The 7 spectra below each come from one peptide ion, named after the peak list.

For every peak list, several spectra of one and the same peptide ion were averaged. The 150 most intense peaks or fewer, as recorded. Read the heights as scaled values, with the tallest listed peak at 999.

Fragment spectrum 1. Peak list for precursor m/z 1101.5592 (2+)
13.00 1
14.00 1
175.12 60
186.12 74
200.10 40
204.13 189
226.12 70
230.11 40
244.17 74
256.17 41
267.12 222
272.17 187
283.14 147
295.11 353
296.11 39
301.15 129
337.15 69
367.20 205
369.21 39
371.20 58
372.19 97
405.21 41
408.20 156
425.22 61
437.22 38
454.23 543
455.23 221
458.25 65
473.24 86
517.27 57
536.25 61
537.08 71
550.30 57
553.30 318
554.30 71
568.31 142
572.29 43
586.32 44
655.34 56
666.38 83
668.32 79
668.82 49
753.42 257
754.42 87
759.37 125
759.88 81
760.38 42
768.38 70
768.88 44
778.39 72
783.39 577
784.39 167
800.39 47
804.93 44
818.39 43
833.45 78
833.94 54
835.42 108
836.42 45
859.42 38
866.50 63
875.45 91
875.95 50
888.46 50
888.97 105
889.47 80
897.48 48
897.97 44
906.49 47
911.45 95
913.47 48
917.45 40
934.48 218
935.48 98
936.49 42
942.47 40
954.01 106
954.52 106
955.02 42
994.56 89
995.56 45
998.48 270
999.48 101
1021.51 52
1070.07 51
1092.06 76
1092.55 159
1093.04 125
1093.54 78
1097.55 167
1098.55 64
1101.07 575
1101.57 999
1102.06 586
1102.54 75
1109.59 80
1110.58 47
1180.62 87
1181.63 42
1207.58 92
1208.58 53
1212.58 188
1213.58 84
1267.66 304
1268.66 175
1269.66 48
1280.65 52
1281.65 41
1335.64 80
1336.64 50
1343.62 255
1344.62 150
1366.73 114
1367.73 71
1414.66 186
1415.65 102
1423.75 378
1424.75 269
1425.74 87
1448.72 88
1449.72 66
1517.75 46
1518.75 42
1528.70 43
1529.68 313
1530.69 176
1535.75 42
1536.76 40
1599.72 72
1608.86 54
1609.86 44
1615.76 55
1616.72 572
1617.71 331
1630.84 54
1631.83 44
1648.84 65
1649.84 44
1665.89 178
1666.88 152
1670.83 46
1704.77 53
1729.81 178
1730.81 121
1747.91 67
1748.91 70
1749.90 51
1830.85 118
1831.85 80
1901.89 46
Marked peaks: 204.13 is y2, 367.20 is y3, 454.23 is y4, 553.30 is y5, 666.38 is y6, 753.42 is y7, 866.50 is y8, 994.56 is y9, 1109.59 is y10, 1180.62 is y11, 1267.66 is y12, 1366.73 is y13, 1423.75 is y14, 295.11 is b2, 408.20 is b3, 536.25 is b4, 186.12 is y2-H2O, 888.97 is y17-H2O++, 818.39 is b7-H2O, 917.45 is b8-H2O, 267.12 is a2, 1092.55 is precursor-H2O++, 1101.57 is precursor++, 301.15 is int(GK[Carboxymethyl]G), 372.19 is int(QGK[Carboxymethyl]), 405.21 is int(YLQ), 296.11 is b2 isotope, 455.23 is y4 isotope, 554.30 is y5 isotope, 754.42 is y7 isotope, 889.47 is y17-H2O++ isotope, 995.56 is y9 isotope, 1093.04 is precursor-H2O++ isotope, 1093.54 is precursor-H2O++ 2nd isotope, 1102.06 is precursor++ isotope, 1110.58 is y10 isotope, 1181.63 is y11 isotope, 1268.66 is y12 isotope, 1269.66 is y12 2nd isotope, 1367.73 is y13 isotope, 1424.75 is y14 isotope, 1425.74 is y14 2nd isotope
Suggested sequence: MYLQGK[Carboxymethyl]GVSADQISIVSYGK
ID confidence: near certain, 99%
Monoisotopic mass: 2201.1038 Da; Species: Escherichia coli

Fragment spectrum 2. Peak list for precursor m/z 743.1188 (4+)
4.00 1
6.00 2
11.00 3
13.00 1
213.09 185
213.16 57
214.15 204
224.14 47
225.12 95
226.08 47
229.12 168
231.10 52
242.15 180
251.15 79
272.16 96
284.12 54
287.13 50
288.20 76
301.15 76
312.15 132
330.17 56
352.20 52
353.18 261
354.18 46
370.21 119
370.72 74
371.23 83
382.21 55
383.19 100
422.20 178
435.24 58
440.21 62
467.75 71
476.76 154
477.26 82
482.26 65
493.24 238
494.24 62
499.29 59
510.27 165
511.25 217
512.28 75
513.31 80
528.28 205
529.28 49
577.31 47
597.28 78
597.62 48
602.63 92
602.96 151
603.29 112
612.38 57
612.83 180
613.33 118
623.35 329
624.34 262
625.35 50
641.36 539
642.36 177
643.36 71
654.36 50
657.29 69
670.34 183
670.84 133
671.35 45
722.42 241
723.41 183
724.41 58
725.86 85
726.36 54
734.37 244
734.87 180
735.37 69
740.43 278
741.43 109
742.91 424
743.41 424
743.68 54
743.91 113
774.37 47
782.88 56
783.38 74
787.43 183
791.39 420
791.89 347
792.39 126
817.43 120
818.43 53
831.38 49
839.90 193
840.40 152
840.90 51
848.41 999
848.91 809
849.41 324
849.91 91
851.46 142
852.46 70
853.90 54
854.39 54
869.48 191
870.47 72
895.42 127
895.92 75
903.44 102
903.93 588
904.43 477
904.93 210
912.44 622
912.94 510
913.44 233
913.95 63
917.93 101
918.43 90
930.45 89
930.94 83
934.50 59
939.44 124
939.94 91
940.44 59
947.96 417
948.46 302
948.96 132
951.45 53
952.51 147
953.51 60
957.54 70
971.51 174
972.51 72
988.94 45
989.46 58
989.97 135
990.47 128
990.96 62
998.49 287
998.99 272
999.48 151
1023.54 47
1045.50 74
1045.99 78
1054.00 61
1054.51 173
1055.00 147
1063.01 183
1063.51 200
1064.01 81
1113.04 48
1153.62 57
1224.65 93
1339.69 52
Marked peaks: 654.36 is y5, 817.43 is y6, 971.51 is y8, 242.15 is b2, 370.21 is b3, 528.28 is b5, 641.36 is b6, 740.43 is b7, 869.48 is b8, 224.14 is b2-H2O, 225.12 is b2-NH3, 352.20 is b3-H2O, 353.18 is b3-NH3, 440.21 is b4-NH3, 510.27 is b5-H2O, 511.25 is b5-NH3, 623.35 is b6-H2O, 624.34 is b6-NH3, 722.42 is b7-H2O, 723.41 is b7-NH3, 851.46 is b8-H2O, 214.15 is a2, 272.16 is int(SAL), 287.13 is int(QSA), 371.23 is int(SALV), 354.18 is b3-NH3 isotope, 529.28 is b5 isotope, 625.35 is b6-NH3 isotope, 642.36 is b6 isotope, 643.36 is b6 2nd isotope, 724.41 is b7-NH3 isotope, 741.43 is b7 isotope, 818.43 is y6 isotope, 852.46 is b8-H2O isotope, 870.47 is b8 isotope, 972.51 is y8 isotope
Suggested sequence: QLQSALVET[Carbamidomethyl]AQNNQDAVMPGYTHLQR
ID confidence: very likely, 90%
Monoisotopic mass: 2968.4461 Da; Species: Escherichia coli

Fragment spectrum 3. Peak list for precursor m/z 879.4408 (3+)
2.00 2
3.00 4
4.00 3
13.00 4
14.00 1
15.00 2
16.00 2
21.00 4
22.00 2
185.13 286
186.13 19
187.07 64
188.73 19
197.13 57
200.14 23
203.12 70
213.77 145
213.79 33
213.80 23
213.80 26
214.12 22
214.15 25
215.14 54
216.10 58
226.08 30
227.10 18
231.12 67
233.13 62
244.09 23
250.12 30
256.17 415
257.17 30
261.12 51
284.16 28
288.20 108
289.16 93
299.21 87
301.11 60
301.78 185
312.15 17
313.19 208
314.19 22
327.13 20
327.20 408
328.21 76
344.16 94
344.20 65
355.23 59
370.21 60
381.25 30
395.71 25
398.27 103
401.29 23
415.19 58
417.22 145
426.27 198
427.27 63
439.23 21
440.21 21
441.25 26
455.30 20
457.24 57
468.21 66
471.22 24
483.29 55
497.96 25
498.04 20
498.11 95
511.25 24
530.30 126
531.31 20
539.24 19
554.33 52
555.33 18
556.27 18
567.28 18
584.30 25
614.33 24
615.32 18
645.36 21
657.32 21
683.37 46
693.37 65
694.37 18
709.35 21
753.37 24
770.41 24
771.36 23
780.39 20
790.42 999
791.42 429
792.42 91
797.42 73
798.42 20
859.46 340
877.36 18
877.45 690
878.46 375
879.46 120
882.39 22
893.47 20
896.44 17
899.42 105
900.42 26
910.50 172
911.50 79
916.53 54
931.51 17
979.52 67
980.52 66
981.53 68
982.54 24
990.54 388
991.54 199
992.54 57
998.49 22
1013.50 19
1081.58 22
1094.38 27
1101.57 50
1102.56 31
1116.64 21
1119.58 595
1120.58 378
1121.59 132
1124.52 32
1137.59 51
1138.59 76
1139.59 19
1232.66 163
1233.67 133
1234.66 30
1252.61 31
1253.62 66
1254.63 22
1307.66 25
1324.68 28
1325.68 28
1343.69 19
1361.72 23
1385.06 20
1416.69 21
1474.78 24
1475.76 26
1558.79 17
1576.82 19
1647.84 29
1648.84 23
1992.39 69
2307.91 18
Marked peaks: 289.16 is y2, 417.22 is y3, 530.30 is y4, 693.37 is y5, 790.42 is y6, 395.71 is y6++, 877.45 is y7, 439.23 is y7++, 990.54 is y8, 1119.58 is y9, 1232.66 is y10, 185.13 is b2, 256.17 is b3, 327.20 is b4, 426.27 is b5, 483.29 is b6, 554.33 is b7, 683.37 is b8, 797.42 is b9, 910.50 is b10, 981.53 is b11, 1101.57 is y9-H2O, 1343.69 is y11-NH3, 780.39 is b9-NH3, 893.47 is b10-NH3, 299.21 is a4, 398.27 is a5, 455.30 is a6, 216.10 is int(EN-CO), 226.08 is int(EN-H2O), 233.13 is int(PY-CO), 244.09 is int(EN), 261.12 is int(PY), 355.23 is int(IAAV), 186.13 is b2 isotope, 257.17 is b3 isotope, 328.21 is b4 isotope, 427.27 is b5 isotope, 531.31 is y4 isotope, 555.33 is b7 isotope, 694.37 is y5 isotope, 791.42 is y6 isotope, 792.42 is y6 2nd isotope, 798.42 is b9 isotope, 878.46 is y7 isotope, 879.46 is y7 2nd isotope, 911.50 is b10 isotope, 982.54 is b11 isotope, 991.54 is y8 isotope, 992.54 is y8 2nd isotope, 1102.56 is y9-H2O isotope, 1120.58 is y9 isotope, 1121.59 is y9 2nd isotope, 1233.67 is y10 isotope, 1234.66 is y10 2nd isotope
Suggested sequence: AIAAVGAENIAT[Phospho]NQIELSPYLQNR
ID confidence: near certain, 99%
Monoisotopic mass: 2635.3007 Da; Species: Escherichia coli

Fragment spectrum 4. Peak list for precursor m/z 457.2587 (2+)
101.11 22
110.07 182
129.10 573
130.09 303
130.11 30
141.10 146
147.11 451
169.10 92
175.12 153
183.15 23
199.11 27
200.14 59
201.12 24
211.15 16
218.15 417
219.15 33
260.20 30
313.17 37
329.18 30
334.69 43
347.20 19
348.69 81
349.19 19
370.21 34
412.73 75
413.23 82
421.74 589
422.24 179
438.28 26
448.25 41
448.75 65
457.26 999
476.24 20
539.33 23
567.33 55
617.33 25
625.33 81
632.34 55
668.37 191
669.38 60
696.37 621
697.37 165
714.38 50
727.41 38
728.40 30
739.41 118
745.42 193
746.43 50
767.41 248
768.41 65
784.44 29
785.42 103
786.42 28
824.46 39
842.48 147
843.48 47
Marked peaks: 147.11 is y1, 218.15 is y2, 347.20 is y3, 476.24 is y4, 632.34 is y5, 745.42 is y6, 842.48 is y7, 421.74 is y7++, 169.10 is b2, 438.28 is b4, 567.33 is b5, 696.37 is b6, 348.69 is b6++, 767.41 is b7, 129.10 is y1-H2O, 130.09 is y1-NH3, 200.14 is y2-H2O, 201.12 is y2-NH3, 329.18 is y3-H2O, 727.41 is y6-H2O, 824.46 is y7-H2O, 412.73 is y7-H2O++, 413.23 is y7-NH3++, 141.10 is a2, 539.33 is a5, 668.37 is a6, 739.41 is a7, 448.25 is precursor-H2O++, 448.75 is precursor-NH3++, 457.26 is precursor++, 183.15 is int(PL-CO), 211.15 is int(PL), 625.33 is int(PLREE), 101.11 is K immonium, 130.11 is y1-H2O isotope, 219.15 is y2 isotope, 349.19 is b6++ isotope, 422.24 is y7++ isotope, 669.38 is a6 isotope, 697.37 is b6 isotope, 728.40 is y6-H2O isotope, 746.43 is y6 isotope, 768.41 is b7 isotope, 843.48 is y7 isotope
Suggested sequence: APLREEAK
ID confidence: near certain, 99%
Monoisotopic mass: 912.5029 Da; Species: Escherichia coli

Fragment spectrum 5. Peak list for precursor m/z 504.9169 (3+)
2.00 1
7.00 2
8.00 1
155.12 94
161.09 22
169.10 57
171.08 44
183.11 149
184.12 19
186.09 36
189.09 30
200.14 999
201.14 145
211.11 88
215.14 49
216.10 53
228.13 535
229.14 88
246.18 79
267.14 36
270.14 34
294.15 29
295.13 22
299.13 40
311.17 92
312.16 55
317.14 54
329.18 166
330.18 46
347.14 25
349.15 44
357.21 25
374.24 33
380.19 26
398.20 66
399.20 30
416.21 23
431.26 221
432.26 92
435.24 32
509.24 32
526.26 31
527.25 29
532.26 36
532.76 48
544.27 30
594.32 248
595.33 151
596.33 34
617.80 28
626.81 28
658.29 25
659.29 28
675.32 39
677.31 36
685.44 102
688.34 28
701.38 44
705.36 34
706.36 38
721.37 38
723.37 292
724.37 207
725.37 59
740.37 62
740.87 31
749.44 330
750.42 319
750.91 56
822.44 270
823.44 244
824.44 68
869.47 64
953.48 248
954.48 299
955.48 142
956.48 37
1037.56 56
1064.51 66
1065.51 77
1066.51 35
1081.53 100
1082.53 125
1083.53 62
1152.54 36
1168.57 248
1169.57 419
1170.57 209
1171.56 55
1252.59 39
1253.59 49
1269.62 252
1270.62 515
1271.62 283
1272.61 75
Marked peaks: 246.18 is y2, 374.24 is y3, 431.26 is y4, 594.32 is y5, 723.37 is y6, 822.44 is y7, 228.13 is b2, 329.18 is b3, 416.21 is b4, 544.27 is b5, 357.21 is y3-NH3, 705.36 is y6-H2O, 211.11 is b2-NH3, 311.17 is b3-H2O, 312.16 is b3-NH3, 398.20 is b4-H2O, 526.26 is b5-H2O, 527.25 is b5-NH3, 200.14 is a2, 161.09 is int(TS-CO), 171.08 is int(TS-H2O), 186.09 is int(GQ), 189.09 is int(TS), 215.14 is int(LT), 216.10 is int(SQ), 299.13 is int(TSQ-H2O), 317.14 is int(TSQ), 349.15 is int(YGQ), 201.14 is a2 isotope, 229.14 is b2 isotope, 330.18 is b3 isotope, 399.20 is b4-H2O isotope, 432.26 is y4 isotope, 595.33 is y5 isotope, 596.33 is y5 2nd isotope, 724.37 is y6 isotope, 725.37 is y6 2nd isotope, 823.44 is y7 isotope, 824.44 is y7 2nd isotope
Suggested sequence: NLTSQM[Oxidation]VEYGQVK
ID confidence: near certain, 99%
Monoisotopic mass: 1511.7290 Da; Species: Escherichia coli

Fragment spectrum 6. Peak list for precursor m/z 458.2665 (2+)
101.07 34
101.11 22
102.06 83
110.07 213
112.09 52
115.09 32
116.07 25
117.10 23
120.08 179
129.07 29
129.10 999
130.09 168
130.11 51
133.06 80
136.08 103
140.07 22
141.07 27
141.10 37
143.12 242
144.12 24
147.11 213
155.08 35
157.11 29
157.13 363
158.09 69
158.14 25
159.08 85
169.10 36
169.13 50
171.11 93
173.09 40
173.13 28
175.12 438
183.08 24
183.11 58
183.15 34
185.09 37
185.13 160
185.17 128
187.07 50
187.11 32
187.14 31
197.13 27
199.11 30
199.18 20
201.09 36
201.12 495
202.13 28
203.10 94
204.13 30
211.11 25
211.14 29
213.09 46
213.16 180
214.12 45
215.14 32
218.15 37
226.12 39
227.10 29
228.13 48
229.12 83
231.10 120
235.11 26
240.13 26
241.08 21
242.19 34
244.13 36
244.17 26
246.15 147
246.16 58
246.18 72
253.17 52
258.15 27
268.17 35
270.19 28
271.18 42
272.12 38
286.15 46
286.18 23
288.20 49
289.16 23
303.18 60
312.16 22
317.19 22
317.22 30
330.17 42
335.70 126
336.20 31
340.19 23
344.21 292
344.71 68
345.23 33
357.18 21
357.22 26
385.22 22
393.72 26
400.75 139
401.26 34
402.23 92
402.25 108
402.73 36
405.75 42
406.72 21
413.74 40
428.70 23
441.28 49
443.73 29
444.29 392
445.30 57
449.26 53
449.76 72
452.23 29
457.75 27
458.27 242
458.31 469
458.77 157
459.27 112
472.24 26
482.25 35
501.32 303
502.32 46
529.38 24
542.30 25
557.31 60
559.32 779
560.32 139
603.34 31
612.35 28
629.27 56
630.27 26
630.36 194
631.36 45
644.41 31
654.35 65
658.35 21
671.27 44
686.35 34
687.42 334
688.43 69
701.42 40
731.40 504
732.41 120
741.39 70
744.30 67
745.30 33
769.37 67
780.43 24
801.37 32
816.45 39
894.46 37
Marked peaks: 175.12 is y1, 288.20 is y2, 444.29 is y4, 559.32 is y5, 687.42 is y6, 344.21 is y6++, 400.75 is y7++, 229.12 is b2, 357.22 is b3, 472.24 is b4, 157.11 is y1-H2O, 158.09 is y1-NH3, 270.19 is y2-H2O, 271.18 is y2-NH3, 542.30 is y5-NH3, 335.70 is y6-NH3++, 211.11 is b2-H2O, 340.19 is b3-NH3, 201.12 is a2, 449.26 is precursor-H2O++, 449.76 is precursor-NH3++, 458.27 is precursor++, 272.12 is int(DGV), 101.11 is K immonium, 112.09 is R-NH3 immonium, 202.13 is a2 isotope, 336.20 is y6-NH3++ isotope, 344.71 is y6++ isotope, 401.26 is y7++ isotope, 445.30 is y4 isotope, 458.77 is precursor++ isotope, 459.27 is precursor++ 2nd isotope, 560.32 is y5 isotope, 688.43 is y6 isotope
Suggested sequence: DLKDGVIR
ID confidence: near certain, 99%
Monoisotopic mass: 914.5185 Da; Species: Escherichia coli

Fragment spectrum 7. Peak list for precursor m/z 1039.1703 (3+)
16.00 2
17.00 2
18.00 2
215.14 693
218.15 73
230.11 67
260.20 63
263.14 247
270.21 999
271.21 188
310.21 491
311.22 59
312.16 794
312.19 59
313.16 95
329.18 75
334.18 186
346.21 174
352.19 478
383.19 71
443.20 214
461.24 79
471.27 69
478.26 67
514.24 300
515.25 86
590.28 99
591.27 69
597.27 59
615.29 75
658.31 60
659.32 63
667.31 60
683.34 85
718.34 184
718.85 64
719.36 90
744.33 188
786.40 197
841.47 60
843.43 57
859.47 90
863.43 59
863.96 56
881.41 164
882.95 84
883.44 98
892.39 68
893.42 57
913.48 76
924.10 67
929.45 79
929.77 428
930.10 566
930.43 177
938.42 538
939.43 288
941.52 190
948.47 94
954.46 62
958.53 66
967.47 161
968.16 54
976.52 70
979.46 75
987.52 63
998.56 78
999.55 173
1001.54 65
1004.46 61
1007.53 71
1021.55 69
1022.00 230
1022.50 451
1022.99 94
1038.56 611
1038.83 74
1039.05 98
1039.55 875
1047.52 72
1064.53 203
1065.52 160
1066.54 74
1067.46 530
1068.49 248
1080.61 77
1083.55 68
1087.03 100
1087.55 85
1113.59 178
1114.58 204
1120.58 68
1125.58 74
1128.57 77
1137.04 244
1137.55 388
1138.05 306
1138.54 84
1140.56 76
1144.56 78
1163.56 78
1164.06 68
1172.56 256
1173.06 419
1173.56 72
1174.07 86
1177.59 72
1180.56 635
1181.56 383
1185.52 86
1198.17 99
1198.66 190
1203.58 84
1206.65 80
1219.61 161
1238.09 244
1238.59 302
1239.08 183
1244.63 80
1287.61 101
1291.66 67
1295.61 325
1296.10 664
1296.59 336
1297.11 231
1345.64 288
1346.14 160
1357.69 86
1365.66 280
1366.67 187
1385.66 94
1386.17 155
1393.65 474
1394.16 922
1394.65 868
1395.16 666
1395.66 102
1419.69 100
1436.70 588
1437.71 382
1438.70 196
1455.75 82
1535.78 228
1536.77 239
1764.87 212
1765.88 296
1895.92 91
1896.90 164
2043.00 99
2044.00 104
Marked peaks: 218.15 is y2, 346.21 is y3, 461.24 is y4, 590.28 is y5, 718.34 is y6, 881.41 is y7, 938.42 is y8, 1067.46 is y9, 1180.56 is y10, 930.10 is y24+++, 215.14 is b2, 786.40 is b7, 1087.55 is b10, 1365.66 is b12, 1764.87 is b16, 1385.66 is b24++, 329.18 is y3-NH3, 1163.56 is y10-NH3, 1287.61 is y22-H2O++, 310.21 is b3-H2O, 312.16 is int(PVD), 312.19 is int(TIP), 311.22 is b3-H2O isotope, 313.16 is int(PVD) isotope, 930.43 is y24+++ isotope, 939.43 is y8 isotope, 1181.56 is y10 isotope, 1366.67 is b12 isotope, 1386.17 is b24++ isotope, 1765.88 is b16 isotope
Suggested sequence: LTIPVDM[Oxidation]ATEFMTQVAK[Carbamyl]LEGYQEDQAK
ID confidence: very likely, 95%
Monoisotopic mass: 3114.4890 Da; Species: Escherichia coli

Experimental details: Source organism: Escherichia coli. MS/MS fragmentation: HCD.